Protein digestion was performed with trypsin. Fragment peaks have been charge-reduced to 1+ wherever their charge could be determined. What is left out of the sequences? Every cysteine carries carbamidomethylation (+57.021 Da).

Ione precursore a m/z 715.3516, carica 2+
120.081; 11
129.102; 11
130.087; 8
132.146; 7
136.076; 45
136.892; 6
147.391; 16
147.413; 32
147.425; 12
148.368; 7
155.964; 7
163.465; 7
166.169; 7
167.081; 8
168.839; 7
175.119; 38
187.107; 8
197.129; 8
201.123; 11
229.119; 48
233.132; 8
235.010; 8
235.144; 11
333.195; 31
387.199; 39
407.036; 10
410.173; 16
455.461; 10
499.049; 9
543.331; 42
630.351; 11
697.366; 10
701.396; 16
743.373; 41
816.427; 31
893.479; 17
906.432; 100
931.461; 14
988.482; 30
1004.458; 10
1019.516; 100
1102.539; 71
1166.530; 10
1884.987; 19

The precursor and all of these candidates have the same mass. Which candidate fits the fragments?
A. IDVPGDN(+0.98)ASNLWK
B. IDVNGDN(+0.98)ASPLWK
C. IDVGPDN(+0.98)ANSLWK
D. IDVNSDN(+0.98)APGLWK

B = IDVNGDN(+0.98)ASPLWK. The b and y ion matches total 2 for A, 8 for B, 2 for C and 3 for D.

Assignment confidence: firm
What each peak is:
229.119: b2
543.331: y4
816.427: y7
333.195: y2
988.482: y9
701.396: y6
931.461: y8
129.102: y1-H2O
630.351: y5
201.123: a2
130.087: y1-NH3